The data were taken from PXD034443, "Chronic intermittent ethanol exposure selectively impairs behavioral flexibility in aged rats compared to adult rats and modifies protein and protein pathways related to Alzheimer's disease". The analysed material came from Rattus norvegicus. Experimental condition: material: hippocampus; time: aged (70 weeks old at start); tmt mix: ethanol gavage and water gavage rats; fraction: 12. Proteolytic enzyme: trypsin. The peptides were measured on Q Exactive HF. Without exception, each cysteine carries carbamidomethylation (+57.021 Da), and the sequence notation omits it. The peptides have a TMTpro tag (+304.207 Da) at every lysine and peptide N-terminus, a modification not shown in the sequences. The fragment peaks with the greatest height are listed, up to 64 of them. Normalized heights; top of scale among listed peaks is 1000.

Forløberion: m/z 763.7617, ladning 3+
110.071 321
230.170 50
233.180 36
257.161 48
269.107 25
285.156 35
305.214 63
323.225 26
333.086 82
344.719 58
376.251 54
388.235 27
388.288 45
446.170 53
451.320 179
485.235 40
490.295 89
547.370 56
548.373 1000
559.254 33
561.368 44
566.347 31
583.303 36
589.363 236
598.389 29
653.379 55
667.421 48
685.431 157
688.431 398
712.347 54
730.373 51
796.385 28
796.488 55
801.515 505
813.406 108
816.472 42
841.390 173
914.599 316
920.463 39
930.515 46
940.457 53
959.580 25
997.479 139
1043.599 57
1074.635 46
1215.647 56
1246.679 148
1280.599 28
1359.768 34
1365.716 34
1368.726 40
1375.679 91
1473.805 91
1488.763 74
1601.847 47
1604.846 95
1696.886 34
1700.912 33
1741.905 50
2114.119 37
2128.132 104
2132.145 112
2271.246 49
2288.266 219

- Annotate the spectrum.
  {"451.320": "y1 +K", "548.373": "y2 +P", "685.431": "y3 +H", "816.472": "y4 +M", "930.515": "y5 +N", "1043.599": "y6 +L", "1215.647": "y8 +GD", "1375.679": "y9 +C", "1488.763": "y10 +L", "1601.847": "y11 +L", "1700.912": "y12 +V", "376.251": "b1 +A", "490.295": "b2 +N", "589.363": "b3 +V", "688.431": "b4 +V", "801.515": "b5 +L", "914.599": "b6 +L", "1074.635": "b7 +C", "1246.679": "b9 +GD", "1359.768": "b10 +L", "1473.805": "b11 +N", "1604.846": "b12 +M", "1741.905": "b13 +H", "667.421": "y3-H2O", "561.368": "a3", "269.107": "int MH", "333.086": "int CGD", "446.170": "int LCGD", "110.071": "H immonium", "305.214": "intact tag"}

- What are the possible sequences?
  {"ANVVLLCGDLNMHPK": "almost certain, 99%"}

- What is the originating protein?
  Sphingomyelin phosphodiesterase 2 (Smpd2, Q9ET64), residues 170 to 184.

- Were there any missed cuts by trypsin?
  No, none.

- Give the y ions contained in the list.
  y1, y2, y3, y4, y5, y6, y8, y9, y10, y11 and y12.